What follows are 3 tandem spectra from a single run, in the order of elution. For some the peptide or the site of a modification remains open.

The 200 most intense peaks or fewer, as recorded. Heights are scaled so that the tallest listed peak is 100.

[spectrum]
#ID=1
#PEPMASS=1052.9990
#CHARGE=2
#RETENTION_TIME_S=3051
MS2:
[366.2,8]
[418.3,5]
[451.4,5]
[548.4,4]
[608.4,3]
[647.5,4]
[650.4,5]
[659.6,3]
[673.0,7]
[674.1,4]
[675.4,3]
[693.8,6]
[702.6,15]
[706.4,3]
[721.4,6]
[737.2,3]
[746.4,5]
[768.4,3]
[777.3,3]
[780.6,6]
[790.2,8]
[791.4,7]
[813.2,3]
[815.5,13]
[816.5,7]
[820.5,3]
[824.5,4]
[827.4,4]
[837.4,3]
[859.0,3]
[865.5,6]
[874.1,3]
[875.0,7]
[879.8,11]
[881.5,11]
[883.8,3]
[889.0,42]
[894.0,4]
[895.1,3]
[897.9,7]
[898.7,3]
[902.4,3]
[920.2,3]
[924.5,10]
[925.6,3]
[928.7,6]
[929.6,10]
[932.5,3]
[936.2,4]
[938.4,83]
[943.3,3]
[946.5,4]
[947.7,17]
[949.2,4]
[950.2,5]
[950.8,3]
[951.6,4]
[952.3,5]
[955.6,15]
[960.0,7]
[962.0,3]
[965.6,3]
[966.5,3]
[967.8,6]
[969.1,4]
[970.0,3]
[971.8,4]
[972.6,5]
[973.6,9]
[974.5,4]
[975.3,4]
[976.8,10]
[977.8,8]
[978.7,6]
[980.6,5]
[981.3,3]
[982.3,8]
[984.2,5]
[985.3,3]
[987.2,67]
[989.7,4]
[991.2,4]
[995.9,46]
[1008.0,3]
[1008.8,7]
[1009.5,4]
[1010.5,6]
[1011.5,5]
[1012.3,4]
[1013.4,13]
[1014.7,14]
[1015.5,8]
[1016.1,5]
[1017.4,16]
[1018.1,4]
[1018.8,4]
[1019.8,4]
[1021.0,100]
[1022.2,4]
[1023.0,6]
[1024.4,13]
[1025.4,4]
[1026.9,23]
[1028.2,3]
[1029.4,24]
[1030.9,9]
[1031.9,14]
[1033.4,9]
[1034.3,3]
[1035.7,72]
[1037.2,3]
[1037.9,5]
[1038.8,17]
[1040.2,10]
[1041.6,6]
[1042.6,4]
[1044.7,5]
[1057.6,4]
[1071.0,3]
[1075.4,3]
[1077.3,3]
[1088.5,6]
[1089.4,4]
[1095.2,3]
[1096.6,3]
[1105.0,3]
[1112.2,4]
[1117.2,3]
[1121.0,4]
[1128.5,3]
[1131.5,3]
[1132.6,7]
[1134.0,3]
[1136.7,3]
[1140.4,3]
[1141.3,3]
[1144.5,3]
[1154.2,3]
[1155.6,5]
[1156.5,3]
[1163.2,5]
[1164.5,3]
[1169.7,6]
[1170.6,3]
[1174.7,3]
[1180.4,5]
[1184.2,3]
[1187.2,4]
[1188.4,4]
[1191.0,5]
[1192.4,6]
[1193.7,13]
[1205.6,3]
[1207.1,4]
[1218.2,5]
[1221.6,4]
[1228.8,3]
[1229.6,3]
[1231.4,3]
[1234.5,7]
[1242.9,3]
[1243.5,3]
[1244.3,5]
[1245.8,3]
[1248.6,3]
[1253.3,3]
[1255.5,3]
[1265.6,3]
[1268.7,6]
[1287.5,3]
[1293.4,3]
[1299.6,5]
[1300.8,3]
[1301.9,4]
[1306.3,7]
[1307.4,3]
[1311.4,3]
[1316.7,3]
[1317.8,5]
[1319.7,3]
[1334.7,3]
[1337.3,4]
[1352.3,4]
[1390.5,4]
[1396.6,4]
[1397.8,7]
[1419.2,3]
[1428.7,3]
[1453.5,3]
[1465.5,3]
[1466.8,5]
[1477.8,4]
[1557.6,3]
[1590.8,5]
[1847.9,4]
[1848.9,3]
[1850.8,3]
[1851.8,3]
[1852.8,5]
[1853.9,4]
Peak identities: no assignments
Leading candidate: no confident match
Neutral mass: 2103.983 Da

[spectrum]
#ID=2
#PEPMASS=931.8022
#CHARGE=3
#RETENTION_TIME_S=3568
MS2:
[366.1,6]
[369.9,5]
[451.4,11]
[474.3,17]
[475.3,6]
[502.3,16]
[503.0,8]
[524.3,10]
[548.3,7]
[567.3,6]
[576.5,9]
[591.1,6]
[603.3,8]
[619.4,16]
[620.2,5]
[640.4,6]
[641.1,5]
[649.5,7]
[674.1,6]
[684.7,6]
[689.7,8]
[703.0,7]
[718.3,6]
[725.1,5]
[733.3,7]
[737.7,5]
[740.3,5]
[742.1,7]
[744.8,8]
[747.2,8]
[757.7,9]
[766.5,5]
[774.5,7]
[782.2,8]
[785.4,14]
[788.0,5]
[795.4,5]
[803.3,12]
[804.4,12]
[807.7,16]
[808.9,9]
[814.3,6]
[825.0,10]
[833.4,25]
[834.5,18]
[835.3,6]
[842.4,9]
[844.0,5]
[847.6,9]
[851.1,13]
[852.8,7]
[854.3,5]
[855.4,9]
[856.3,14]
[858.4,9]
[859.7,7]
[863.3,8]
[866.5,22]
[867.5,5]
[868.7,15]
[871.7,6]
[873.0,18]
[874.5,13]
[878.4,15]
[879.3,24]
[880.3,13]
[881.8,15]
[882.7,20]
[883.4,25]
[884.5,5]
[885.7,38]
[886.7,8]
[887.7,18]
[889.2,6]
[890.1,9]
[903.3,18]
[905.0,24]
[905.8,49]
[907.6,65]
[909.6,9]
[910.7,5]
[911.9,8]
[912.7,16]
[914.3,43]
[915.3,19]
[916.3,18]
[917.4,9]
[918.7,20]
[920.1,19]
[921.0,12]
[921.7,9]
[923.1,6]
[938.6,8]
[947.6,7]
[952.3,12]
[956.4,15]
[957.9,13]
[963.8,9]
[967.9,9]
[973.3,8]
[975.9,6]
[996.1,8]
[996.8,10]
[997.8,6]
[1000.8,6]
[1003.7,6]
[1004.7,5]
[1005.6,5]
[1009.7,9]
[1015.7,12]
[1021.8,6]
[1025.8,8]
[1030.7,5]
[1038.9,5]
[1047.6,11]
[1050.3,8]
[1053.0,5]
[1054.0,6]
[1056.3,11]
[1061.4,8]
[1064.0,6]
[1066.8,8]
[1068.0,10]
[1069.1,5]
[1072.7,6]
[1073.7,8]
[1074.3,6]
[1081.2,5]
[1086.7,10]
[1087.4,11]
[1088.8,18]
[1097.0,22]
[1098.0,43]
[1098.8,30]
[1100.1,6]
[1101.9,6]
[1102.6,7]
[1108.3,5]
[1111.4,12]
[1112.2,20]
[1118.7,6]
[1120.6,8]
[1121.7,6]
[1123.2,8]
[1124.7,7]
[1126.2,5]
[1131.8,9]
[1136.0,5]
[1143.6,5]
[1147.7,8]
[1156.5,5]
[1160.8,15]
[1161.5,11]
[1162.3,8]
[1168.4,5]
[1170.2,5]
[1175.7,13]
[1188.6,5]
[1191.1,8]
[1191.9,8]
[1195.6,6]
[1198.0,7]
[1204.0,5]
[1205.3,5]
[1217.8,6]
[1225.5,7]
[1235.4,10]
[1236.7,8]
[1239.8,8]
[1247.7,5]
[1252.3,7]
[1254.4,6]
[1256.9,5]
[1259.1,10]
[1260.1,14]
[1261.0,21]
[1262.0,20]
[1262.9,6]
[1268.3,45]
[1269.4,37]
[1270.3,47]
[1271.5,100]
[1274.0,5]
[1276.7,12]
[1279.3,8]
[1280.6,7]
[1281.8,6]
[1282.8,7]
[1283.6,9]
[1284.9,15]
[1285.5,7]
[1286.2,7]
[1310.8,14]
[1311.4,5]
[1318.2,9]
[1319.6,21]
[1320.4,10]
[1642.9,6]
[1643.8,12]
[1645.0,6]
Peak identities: no assignments
Leading candidate: no confident match
Neutral mass: 2792.385 Da

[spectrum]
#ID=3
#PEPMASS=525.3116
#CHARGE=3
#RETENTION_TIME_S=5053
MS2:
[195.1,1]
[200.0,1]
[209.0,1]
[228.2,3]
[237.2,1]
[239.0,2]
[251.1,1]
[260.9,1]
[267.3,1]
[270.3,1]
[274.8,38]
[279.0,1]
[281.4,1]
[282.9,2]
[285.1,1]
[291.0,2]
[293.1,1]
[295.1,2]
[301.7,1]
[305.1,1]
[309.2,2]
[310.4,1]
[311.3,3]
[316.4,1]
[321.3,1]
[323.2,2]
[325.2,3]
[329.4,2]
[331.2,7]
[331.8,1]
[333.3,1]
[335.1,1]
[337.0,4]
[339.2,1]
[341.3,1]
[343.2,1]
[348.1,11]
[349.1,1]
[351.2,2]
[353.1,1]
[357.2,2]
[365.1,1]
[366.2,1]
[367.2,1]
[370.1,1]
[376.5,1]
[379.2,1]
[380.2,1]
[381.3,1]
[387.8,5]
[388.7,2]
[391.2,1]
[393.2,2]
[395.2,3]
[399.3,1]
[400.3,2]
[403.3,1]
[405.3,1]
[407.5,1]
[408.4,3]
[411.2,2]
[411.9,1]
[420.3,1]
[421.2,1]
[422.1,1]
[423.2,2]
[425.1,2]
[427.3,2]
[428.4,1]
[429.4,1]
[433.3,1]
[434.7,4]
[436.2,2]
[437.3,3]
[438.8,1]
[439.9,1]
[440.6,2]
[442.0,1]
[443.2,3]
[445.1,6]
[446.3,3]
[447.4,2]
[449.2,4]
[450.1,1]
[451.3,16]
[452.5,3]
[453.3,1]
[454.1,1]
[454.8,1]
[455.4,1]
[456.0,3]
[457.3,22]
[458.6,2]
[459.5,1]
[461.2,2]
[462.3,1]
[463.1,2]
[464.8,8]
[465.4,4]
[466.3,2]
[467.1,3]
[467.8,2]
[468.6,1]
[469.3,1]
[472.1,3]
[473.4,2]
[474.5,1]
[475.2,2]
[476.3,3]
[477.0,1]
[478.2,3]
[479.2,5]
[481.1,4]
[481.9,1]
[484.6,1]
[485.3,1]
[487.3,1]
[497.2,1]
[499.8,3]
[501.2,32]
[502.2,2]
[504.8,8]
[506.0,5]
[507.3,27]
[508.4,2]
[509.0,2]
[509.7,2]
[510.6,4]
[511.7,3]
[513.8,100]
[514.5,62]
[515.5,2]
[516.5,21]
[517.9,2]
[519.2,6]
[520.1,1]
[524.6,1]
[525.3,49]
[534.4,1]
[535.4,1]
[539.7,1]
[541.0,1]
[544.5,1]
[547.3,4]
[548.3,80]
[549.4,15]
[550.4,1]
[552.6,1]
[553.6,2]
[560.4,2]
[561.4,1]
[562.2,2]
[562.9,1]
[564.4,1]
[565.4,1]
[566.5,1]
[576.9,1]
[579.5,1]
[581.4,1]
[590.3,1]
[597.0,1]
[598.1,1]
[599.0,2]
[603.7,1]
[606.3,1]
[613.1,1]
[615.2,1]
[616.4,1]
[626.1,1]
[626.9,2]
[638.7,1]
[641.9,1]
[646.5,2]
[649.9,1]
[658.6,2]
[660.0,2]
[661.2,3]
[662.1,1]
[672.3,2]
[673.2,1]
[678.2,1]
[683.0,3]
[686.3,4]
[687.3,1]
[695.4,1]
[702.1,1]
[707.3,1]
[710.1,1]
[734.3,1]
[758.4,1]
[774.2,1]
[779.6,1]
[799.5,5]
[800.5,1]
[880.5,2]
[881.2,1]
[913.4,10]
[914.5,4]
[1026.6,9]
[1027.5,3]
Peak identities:
274.8  y2++
400.3  y5++
451.3  y1
504.8  b7-H2O++
513.8  b7++
548.3  y2
549.4  y2 13C
799.5  y5
800.5  y5 13C
1026.6  b7
1027.5  b7 13C
Leading candidate: [+304.2071]-LNNEPGPPK[+304.2071]
Conf.: toss-up
Neutral mass: 1572.913 Da

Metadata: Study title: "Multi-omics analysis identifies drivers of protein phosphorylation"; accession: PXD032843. This sample is of Mus musculus origin. The study asks which genetic factors drive protein phosphorylation across genetically diverse mice. Heart, kidney and liver from one male and one female mouse of each of 58 Collaborative Cross strains were profiled for proteins, phosphopeptides and transcripts. Phosphorylation QTL were mapped and mediation analysis identified kinases and other regulators. Each run is a TMT multiplex of many mice. Conditions of this sample: strain: Collaborative Cross strains (mixed in multiplex); material: kidney; treatment: fasted 6 hours; extract: Fe-NTA phosphopeptide enrichment; multiplexed samples: male and female mice of 58 Collaborative Cross strains plus pooled reference. Proteolysis: trypsin. How were the ions fragmented? By CID. Fragment tolerance: 0.5 m/z.